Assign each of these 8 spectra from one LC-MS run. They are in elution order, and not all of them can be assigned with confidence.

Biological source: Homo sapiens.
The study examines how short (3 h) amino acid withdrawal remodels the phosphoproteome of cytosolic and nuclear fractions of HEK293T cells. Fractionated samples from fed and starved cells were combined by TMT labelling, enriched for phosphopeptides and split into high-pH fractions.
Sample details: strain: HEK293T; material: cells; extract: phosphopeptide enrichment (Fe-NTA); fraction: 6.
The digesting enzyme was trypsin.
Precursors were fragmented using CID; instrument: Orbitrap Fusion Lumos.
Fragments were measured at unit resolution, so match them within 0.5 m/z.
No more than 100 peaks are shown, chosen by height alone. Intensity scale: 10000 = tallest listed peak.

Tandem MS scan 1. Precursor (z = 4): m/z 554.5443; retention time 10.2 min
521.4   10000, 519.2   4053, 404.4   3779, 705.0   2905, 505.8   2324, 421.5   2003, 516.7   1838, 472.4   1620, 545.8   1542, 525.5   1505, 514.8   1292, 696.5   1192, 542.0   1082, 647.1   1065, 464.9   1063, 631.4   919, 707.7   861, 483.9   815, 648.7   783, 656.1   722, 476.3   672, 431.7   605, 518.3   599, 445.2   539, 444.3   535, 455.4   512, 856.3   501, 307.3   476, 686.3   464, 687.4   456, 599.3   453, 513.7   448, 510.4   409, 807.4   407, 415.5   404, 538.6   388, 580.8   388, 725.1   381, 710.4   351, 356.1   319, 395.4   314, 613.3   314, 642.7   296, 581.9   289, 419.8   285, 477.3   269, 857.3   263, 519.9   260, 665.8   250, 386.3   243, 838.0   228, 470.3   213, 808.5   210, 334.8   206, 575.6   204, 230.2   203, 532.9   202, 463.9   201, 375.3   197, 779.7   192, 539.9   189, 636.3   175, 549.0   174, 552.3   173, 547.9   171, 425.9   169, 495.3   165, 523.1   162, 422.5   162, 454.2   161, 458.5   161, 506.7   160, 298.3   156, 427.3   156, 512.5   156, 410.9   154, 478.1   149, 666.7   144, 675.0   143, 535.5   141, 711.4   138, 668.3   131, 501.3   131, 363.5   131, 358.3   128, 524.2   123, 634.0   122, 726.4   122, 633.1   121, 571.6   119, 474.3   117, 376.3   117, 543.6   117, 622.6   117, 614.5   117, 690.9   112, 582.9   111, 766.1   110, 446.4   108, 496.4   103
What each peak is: 476.3 = y4, 613.3 = y5 +H, 710.4 = y6 +P, 807.4 = y7 +P, 404.4 = y7++, 631.4 = y9++ +PK(tmt), 421.5 = y9+++, 445.2 = b2 +(tmt)-QS, 599.3 = b4 +PG, 686.3 = b5 +S, 705.0 = b9++, 656.1 = b9-H3PO4++, 446.4 = b2 13C, 614.5 = y5 13C, 711.4 = y6 13C, 808.5 = y7 13C
Interpretation: (tmt)-QSPGSTS(ph)PK(tmt)PPHTLSR (uncertain, 50%) / (tmt)-QSPGS(ph)TSPK(tmt)PPHTLSR (outside chance, 30%) / (tmt)-QSPGST(ph)SPK(tmt)PPHTLSR (outside chance, 10%) / (tmt)-QS(ph)PGSTSPK(tmt)PPHTLSR (outside chance, 5%)
These differ only in where the modification sits.

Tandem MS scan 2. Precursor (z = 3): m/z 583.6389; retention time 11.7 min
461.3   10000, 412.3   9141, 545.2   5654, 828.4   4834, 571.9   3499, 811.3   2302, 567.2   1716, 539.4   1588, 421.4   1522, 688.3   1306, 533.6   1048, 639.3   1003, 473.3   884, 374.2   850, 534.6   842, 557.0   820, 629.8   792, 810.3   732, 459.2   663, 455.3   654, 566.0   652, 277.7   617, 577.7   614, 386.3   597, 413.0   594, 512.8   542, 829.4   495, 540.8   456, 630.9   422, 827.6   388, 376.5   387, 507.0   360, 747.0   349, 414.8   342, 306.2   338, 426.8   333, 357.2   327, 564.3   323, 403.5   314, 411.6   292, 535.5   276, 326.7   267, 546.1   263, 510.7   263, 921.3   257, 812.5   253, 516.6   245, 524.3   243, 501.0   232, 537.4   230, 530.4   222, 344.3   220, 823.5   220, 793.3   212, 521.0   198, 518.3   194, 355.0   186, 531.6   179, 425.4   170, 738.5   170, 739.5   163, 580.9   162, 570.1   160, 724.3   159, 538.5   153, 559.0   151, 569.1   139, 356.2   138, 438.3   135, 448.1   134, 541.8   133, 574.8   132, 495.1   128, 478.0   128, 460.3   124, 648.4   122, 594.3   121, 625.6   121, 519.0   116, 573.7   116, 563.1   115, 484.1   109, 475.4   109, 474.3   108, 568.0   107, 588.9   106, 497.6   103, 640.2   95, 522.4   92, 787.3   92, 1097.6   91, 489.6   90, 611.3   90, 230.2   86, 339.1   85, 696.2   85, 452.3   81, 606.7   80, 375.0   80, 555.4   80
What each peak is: 376.5 = y1 +K(tmt), 473.3 = y2 +P, 639.3 = b8++, 455.3 = y2-H2O, 474.3 = y2 13C
Interpretation: (tmt)-YGY(ph)LNEQVPK(tmt) (outside chance, 35%)

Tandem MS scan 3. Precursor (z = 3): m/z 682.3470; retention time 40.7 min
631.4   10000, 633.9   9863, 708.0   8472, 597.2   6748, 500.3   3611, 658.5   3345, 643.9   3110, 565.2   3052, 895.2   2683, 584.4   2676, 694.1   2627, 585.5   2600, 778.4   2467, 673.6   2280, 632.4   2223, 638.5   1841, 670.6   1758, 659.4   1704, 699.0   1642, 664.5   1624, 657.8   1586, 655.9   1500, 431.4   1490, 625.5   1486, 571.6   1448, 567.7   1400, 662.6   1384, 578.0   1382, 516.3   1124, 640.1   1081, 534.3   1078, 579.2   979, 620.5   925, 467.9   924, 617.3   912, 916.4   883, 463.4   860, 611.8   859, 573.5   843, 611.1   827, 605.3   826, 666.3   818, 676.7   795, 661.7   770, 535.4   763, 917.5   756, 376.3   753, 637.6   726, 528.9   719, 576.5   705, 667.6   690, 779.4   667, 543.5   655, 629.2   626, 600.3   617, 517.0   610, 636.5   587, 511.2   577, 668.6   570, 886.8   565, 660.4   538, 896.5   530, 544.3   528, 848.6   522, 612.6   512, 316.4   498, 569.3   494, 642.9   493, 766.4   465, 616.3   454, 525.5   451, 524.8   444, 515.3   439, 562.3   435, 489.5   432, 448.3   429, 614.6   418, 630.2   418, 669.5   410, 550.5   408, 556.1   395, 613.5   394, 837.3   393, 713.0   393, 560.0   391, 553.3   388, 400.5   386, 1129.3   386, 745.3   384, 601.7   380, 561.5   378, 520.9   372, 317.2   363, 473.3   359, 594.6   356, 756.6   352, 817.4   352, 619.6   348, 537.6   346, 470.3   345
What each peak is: 376.3 = y1 +K(tmt), 463.4 = y2 +S, 534.3 = y3 +A, 631.4 = y4 +P, 778.4 = y5 +F, 515.3 = b2 +(tmt)-RE, 578.0 = b7++, 633.9 = b8++ +L, 708.0 = b9++ +F, 516.3 = y3-H2O, 584.4 = b3-H2O, 528.9 = b7-H3PO4++, 699.0 = b9-H2O++, 673.6 = y10-H3PO4++ or y9++, 632.4 = y4 13C, 779.4 = y5 13C
Interpretation: (tmt)-RESPT(ph)C(cam)NLFPASK(tmt) (uncertain, 55%) / (tmt)-RES(ph)PTC(cam)NLFPASK(tmt) (uncertain, 40%)
These differ only in where the modification sits.

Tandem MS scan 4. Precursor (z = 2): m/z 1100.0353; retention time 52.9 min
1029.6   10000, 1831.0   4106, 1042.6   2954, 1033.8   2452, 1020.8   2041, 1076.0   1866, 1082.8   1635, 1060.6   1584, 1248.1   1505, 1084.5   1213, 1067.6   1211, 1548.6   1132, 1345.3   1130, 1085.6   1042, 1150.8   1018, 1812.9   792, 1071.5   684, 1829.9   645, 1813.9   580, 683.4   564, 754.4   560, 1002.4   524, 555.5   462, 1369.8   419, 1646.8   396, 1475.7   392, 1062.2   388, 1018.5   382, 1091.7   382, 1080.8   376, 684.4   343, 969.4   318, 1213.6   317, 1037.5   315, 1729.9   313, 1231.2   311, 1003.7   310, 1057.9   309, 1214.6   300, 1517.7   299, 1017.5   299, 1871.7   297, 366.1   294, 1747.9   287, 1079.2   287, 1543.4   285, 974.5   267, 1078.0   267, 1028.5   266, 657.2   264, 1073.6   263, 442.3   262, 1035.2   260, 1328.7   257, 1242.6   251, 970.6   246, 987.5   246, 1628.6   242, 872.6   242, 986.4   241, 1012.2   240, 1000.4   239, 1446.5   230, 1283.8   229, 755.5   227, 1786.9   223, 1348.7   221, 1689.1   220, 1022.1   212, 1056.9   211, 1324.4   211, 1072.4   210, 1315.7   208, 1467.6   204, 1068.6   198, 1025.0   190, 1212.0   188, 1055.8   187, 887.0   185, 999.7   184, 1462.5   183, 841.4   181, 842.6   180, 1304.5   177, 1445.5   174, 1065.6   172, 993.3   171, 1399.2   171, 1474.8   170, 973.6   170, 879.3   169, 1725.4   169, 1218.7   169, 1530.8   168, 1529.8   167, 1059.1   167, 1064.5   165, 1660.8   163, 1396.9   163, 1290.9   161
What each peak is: 986.4 = y8, 442.3 = b2 +(tmt)-VL, 555.5 = b3 +L, 683.4 = b4 +Q, 754.4 = b5 +A, 1084.5 = b8 +SQD, 1213.6 = b9 +E, 1017.5 = y9-H3PO4, 1067.6 = b8-NH3, 1628.6 = b13-NH3, 1729.9 = b14-NH3, 1829.9 = b15-H3PO4, 755.5 = b5 13C, 1068.6 = b8-NH3 13C, 1085.6 = b8 13C, 1214.6 = b9 13C
Interpretation: (tmt)-VLLQASQDENFGNTT(ph)PR (favoured, 80%) / (tmt)-VLLQASQDENFGNT(ph)TPR (outside chance, 10%)
These differ only in where the modification sits.

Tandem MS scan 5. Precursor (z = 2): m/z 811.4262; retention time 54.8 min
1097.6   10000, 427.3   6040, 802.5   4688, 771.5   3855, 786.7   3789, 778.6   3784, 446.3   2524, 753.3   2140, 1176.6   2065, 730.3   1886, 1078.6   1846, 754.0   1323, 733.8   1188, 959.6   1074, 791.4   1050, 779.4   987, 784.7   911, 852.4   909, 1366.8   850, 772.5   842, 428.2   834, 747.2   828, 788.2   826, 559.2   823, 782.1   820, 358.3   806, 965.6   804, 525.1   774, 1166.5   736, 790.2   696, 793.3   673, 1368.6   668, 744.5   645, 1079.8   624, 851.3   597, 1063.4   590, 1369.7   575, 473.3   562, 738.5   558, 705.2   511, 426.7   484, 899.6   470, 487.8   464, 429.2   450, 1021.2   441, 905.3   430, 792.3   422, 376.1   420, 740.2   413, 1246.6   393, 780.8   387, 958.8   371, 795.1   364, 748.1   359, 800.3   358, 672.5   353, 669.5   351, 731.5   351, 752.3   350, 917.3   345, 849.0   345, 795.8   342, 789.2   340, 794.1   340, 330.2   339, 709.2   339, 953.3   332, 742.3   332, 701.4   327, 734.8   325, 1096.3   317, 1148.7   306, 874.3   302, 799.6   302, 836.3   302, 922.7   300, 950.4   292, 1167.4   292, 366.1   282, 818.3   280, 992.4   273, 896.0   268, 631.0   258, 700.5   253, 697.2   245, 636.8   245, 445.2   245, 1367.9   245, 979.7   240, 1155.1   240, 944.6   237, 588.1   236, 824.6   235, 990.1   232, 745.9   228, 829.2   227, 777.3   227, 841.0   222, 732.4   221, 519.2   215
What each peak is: 446.3 = y4, 559.2 = y5 +L, 672.5 = y6 +L, 786.7 = y7 +N, 899.6 = y8 +L, 1097.6 = y10 +PT, 358.3 = b1 +(tmt)-Q, 525.1 = b2 +S(ph), 836.3 = b5 +PTL, 950.4 = b6 +N, 1063.4 = b7 +L, 1176.6 = b8 +L, 1246.6 = y11-H2O, 427.3 = b2-H3PO4, 738.5 = b5-H3PO4, 818.3 = b5-H2O, 852.4 = b6-H3PO4, 965.6 = b7-H3PO4, 1078.6 = b8-H3PO4, 330.2 = a1, 802.5 = precursor-H2O++, 428.2 = b2-H3PO4 13C
Interpretation: (tmt)-QS(ph)PTLNLLPSSR (secure, 99%)
Mods: a TMT 6/10/11-plex tag on the N-terminus and phosphorylation on S2

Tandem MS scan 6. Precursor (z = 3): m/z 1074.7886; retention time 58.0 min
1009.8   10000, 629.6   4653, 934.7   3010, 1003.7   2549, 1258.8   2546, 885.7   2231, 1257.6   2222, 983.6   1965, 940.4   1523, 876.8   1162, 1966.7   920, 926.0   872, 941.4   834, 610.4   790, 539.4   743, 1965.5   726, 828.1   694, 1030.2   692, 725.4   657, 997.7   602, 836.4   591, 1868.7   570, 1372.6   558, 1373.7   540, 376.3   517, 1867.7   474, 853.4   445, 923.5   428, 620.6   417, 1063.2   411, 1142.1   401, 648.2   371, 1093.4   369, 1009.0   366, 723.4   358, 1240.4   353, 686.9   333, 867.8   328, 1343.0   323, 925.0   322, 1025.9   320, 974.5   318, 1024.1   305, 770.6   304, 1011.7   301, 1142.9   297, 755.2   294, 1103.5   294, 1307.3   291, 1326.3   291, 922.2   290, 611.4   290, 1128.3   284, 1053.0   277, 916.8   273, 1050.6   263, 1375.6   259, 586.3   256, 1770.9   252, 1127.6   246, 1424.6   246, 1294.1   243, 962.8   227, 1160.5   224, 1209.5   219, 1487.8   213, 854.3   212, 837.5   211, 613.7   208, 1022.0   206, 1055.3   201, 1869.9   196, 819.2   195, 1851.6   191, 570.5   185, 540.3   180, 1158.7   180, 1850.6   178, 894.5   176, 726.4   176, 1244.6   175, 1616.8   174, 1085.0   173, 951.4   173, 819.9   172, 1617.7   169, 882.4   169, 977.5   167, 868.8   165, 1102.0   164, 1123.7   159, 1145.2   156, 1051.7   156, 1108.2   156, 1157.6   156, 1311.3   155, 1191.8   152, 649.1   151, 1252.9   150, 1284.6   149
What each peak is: 376.3 = y1 +K(tmt), 539.4 = y2 +Y, 610.4 = y3 +A, 725.4 = y4 +D, 853.4 = y5 +Q, 940.4 = y6 +S, 1103.5 = y7 +Y, 1160.5 = y8 +G, 1257.6 = y9 +P, 629.6 = y9++, 1372.6 = y10 +D, 686.9 = y10++, 1487.8 = y11 +D, 586.3 = b3 +(tmt)-NLE, 723.4 = b4 +H, 923.5 = b6 +LS, 926.0 = b13++, 983.6 = b14++ +D, 613.7 = b9-H3PO4++, 876.8 = b13-H3PO4++, 1867.7 = b14-H3PO4, 934.7 = b14-H3PO4++, 1011.7 = b16-H3PO4++, 540.3 = y2 13C, 611.4 = y3 13C, 726.4 = y4 13C, 854.3 = y5 13C, 941.4 = y6 13C, 1373.7 = y10 13C, 1868.7 = b14-H3PO4 13C
Interpretation: (tmt)-NLEHLSSFS(ph)S(ph)DEDDPGYSQDAYK(tmt) (uncertain, 50%) / (tmt)-NLEHLSS(ph)FSS(ph)DEDDPGYSQDAYK(tmt) (outside chance, 20%) / (tmt)-NLEHLSS(ph)FS(ph)SDEDDPGYSQDAYK(tmt) (outside chance, 10%) / (tmt)-NLEHLS(ph)SFSS(ph)DEDDPGYSQDAYK(tmt) (outside chance, 10%)
These differ only in where the modification sits.

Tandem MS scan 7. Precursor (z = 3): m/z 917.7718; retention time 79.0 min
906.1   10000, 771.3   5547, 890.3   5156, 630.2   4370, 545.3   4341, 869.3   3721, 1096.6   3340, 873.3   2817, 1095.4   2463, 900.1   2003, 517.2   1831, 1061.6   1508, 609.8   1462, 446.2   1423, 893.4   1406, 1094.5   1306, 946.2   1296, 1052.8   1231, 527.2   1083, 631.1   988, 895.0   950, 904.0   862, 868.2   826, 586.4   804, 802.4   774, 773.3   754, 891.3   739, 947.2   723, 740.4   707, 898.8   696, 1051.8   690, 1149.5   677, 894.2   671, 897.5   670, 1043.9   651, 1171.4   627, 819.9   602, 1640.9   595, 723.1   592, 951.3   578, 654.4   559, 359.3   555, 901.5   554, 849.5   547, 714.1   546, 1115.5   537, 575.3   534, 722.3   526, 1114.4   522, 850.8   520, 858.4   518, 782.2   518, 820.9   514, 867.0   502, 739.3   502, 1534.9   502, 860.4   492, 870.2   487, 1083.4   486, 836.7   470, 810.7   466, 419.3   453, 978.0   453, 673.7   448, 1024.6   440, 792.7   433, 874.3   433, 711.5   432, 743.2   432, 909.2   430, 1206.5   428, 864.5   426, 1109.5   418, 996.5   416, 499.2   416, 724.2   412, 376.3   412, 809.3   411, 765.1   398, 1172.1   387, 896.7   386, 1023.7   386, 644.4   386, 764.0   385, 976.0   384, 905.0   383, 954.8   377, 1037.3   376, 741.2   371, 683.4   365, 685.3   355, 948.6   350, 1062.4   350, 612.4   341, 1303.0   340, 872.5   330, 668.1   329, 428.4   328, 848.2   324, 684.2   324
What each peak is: 419.3 = y3 +PFR, 946.2 = y8, 1114.4 = y10 +PA, 1171.4 = y11 +G, 773.3 = y15++, 858.4 = y17++ +LG, 1061.6 = y21++, 517.2 = b3 +(tmt)-TVS, 630.2 = b4 +L, 1149.5 = b9, 868.2 = b16++, 848.2 = y8-H3PO4, 809.3 = y17-H3PO4++, 499.2 = b3-H2O, 893.4 = a7, 586.4 = y11++ or y4, 1052.8 = y21-NH3++ or y21-H2O++, 631.1 = b4 13C, 947.2 = y8 13C
Interpretation: (tmt)-TVSLPPPDLGTGTDGPAGSDTS(ph)PFR (probable, 85%) / (tmt)-TVSLPPPDLGTGTDGPAGS(ph)DTSPFR (outside chance, 10%)
These differ only in where the modification sits.
Mods: a TMT 6/10/11-plex tag on the N-terminus and phosphorylation on S22

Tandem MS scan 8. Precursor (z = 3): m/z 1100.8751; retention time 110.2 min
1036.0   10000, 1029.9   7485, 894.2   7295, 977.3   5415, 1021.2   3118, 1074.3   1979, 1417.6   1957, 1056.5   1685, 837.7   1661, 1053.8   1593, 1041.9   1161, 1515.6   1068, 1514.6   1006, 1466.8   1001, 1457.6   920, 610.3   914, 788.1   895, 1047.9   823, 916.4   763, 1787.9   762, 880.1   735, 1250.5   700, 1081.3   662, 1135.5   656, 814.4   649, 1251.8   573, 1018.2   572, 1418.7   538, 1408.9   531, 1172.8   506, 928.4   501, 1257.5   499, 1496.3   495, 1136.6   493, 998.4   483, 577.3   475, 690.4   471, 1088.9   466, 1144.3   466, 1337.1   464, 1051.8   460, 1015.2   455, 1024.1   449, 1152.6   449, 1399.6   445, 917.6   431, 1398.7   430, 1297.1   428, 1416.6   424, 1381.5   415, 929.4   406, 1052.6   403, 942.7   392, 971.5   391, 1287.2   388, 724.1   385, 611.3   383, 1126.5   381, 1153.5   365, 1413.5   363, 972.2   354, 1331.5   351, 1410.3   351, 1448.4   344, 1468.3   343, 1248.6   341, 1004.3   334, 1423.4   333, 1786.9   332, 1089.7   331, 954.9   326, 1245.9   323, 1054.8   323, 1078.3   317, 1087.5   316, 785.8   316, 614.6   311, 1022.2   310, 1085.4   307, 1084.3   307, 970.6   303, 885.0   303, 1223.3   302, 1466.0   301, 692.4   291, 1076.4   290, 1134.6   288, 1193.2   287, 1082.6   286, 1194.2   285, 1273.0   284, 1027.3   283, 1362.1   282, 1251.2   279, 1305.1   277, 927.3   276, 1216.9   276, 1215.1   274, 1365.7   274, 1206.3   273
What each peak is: 1250.5 = y11, 1417.6 = y12 +S(ph), 1514.6 = y13 +P, 814.4 = y14++ +L, 928.4 = y16++ +EV, 1041.9 = y18++ +PE, 1193.2 = y20++ +FR, 690.4 = b4, 916.4 = b6 +PE, 610.3 = b8++ +FR, 788.1 = b11++ +PEE, 837.7 = b12++ +V, 1786.9 = b13 +L, 894.2 = b13++, 1074.3 = b16++ +PS(ph)P, 1515.6 = b24++, 1135.5 = y10-H2O, 1152.6 = y11-H3PO4, 1399.6 = y12-H2O, 977.3 = b15-H3PO4++, 1418.7 = y12 13C
Interpretation: (tmt)-FAELPEFRPEEVLPS(ph)PTLQSLATS(ph)PR (probable, 85%) / (tmt)-FAELPEFRPEEVLPS(ph)PTLQSLAT(ph)SPR (outside chance, 10%)
These differ only in where the modification sits.
Mods: a TMT 6/10/11-plex tag on the N-terminus, phosphorylation on S15 and phosphorylation on S24